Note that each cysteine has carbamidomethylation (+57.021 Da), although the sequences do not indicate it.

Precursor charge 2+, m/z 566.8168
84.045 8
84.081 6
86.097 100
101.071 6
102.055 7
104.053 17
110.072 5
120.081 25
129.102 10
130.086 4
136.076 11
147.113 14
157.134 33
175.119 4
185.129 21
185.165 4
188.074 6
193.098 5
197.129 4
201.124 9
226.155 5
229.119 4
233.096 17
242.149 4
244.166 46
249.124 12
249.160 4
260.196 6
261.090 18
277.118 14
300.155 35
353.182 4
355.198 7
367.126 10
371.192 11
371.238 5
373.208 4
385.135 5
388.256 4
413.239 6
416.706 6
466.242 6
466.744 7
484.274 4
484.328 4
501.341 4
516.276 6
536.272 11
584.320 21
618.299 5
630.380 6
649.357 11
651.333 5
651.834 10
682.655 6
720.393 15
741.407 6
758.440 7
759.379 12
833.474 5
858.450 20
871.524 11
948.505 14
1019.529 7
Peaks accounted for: immonium E-H2O at 84.045 | immonium K-NH3 at 84.081 | immonium L/I at 86.097 | immonium E at 102.055 | y1-H2O at 129.102 | y1-NH3 at 130.086 | immonium Y at 136.076 | y1 at 147.113 | a2 at 157.134 | b2 at 185.129 | DL-CO internal at 201.124 | y2-H2O at 226.155 | DL internal at 229.119 | y2 at 244.166 | b3 at 300.155 | y3-H2O at 355.198 | ADLA internal at 371.192 | y3 at 373.208 | b4 at 413.239 | y8-NH3²⁺ at 466.242 | y8-NH3²⁺ isotope at 466.744 | b5 at 484.274 | y4 at 536.272 | y5 at 649.357 | y6 at 720.393 | y7 at 833.474 | y8 at 948.505
Peptide: LADLAIYEPK, very high, 99%
Mods: none
Elemental formula: C53H85N11O16
Explained intensity: 57%
Backbone bonds with an ion: 8 of 9
Species: Homo sapiens

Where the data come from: In terms of species, the sample is from Homo sapiens. Experimental condition: run type: fraction series; strain: Hep3B; material: cells; health: hepatocellular carcinoma; method: Q Exactive, data-dependent LC-MS/MS; fraction: fraction 4. Fragmentation type: HCD.